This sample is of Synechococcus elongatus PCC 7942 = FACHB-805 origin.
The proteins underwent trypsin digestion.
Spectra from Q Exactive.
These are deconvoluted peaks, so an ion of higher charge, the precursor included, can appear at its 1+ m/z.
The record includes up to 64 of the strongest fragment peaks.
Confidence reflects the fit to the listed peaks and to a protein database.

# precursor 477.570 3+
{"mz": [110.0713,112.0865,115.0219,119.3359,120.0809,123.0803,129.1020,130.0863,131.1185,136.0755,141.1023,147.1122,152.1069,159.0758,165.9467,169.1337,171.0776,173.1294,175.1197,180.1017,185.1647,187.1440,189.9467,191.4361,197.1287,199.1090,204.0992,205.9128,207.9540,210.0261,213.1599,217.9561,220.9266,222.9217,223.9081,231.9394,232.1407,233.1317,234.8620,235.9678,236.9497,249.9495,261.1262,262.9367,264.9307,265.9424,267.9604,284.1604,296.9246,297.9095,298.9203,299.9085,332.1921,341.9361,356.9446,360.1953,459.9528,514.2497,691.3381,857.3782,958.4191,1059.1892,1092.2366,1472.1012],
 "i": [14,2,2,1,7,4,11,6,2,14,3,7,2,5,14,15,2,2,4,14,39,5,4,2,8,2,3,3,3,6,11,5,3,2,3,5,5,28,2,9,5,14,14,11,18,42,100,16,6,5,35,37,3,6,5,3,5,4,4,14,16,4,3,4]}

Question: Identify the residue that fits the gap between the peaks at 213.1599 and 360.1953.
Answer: Taking the difference yields 147.0354, in agreement with methionine (M) with oxidation, residue mass 147.0354.

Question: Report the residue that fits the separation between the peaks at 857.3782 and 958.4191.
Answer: The gap amounts to 101.0409; the matching residue is threonine (T) at residue mass 101.0477.

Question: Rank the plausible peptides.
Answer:
1) VLM(ox)ITGSDEHGQK, confident, 99%

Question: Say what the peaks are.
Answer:
185.1647,a2
958.4191,y9
110.0713,immonium H
857.3782,y8
213.1599,b2
129.1020,y1-18
147.1122,y1
130.0863,y1-17
332.1921,y3
360.1953,b3

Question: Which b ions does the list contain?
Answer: b2 and b3.